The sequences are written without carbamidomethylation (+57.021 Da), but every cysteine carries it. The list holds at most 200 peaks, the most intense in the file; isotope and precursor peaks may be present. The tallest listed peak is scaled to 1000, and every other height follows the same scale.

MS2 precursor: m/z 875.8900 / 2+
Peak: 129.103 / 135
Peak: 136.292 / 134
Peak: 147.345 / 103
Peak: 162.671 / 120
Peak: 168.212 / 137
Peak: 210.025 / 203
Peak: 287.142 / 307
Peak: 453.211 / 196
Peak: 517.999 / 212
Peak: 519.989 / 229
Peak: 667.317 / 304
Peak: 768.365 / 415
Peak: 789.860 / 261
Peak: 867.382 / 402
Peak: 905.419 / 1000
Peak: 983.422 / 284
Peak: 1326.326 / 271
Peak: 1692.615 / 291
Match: (ac)-MLSEEDVHTNSYAGR, probable, 90%
Calculated monoisotopic mass: 1749.7628 Da | Precursor error: +1.5 ppm | Explained intensity: 58% | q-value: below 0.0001 | Organism: Caenorhabditis elegans | Neutral mass: 1749.765 Da | Residues the ladder does not order: M1-L2, S3-V7, N10-R15
Ions assigned: b2 at 287.142 | y8++ at 453.211 | y6 at 667.317 | y7 at 768.365 | precursor-NH3++ at 867.382 | y8 at 905.419 | b8 at 983.422

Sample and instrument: The origin of the sample is Caenorhabditis elegans. Recorded for this sample: material: whole worms; extract: tryptic digest of worm lysate. Digest: trypsin. The instrument was Q Exactive.